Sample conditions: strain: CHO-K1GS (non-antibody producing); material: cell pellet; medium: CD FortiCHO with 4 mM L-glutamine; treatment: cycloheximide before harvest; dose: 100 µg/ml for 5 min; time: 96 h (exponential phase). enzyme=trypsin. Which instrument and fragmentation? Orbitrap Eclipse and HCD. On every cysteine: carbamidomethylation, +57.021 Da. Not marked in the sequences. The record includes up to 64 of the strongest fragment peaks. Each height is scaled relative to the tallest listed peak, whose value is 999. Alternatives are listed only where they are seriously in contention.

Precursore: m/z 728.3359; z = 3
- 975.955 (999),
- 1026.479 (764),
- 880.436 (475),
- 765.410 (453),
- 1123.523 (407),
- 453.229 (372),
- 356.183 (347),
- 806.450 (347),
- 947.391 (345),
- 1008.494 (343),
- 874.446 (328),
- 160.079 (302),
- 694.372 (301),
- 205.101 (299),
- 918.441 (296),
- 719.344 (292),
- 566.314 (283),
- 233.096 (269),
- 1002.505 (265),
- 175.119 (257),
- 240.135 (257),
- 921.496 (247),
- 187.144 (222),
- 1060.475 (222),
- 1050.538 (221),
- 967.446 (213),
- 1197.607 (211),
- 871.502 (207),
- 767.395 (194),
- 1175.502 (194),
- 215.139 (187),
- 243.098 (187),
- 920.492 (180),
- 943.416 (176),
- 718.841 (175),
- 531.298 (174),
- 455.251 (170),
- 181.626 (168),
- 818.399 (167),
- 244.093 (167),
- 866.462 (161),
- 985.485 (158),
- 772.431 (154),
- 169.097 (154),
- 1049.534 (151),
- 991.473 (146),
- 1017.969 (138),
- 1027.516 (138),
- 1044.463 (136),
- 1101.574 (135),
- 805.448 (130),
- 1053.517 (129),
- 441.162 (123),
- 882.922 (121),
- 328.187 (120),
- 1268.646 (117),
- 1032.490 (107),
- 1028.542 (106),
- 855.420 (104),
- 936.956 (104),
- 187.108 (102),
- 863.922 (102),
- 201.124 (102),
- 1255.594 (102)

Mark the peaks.
175.119 → y1
453.229 → y3
566.314 → y4
694.372 → y5
765.410 → y6
880.436 → y7
1008.494 → y8
1123.523 → y9
818.399 → y13++
882.922 → y14++
918.441 → y15++
975.955 → y16++
1026.479 → y17++
233.096 → b2
947.391 → b8
1060.475 → b9
1175.502 → b10
991.473 → y8-NH3
967.446 → y16-NH3++
1017.969 → y17-NH3++
205.101 → a2
244.093 → internal DQ

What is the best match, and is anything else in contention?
{"MTDAERDQIDQDAQIFMR": 0.99}